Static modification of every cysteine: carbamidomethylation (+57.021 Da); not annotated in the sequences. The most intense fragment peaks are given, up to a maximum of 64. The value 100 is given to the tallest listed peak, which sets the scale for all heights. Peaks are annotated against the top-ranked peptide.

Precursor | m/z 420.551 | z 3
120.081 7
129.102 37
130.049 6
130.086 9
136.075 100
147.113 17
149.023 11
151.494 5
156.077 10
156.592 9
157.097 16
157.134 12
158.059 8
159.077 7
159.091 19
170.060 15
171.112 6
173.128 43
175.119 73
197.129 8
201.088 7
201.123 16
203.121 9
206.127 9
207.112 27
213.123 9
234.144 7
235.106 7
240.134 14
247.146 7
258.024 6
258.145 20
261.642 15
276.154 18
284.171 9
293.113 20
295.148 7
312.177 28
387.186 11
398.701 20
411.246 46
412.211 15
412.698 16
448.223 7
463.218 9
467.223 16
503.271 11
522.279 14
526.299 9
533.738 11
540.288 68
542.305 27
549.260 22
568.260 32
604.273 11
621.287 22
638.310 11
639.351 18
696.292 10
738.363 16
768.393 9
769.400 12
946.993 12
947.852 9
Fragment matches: y1 +R 175.12, y2 +H 312.18, y2^2 156.59, y3 +V 411.25, y3^2 206.13, y4 +E 540.29, y5 +V 639.35, y6 +E 768.39, b2 +KE 258.15, b5 +AYE 621.29, y2-NH3 295.15, y4-H2O 522.28, y4-H2O^2 261.64, b2-H2O 240.13, int(EA) 201.09, int(AY-CO) 207.11, int(AY) 235.11, int(YE) 293.11, int(AYEV) 463.22, imm. Y 136.08
ID: KEAYEVEVHR
How sure: 0.99
PTMs: none; Elemental formula: C55H86N16O18; Explained intensity: 47%; Cleavages seen: 7 of 9; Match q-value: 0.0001; Taxon: Homo sapiens; Neutral mass: 1258.631 Da; Order not fixed by the main ion series: K1-E2, A3-Y4

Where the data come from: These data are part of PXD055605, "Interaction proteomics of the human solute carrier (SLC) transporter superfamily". organism=Homo sapiens. Recorded for this sample: strain: HEK 293 Jump In T-REx; material: cells; genotype: overexpression of strep-HA-tagged SLC15A3; treatment: doxycycline induction; dose: 1 µg/mL doxycycline; time: 24 h induction; medium: high-glucose DMEM with 10% FBS; extract: StrepTactin affinity purification. The proteins underwent trypsin digestion. How were the spectra acquired? On Q Exactive, using HCD.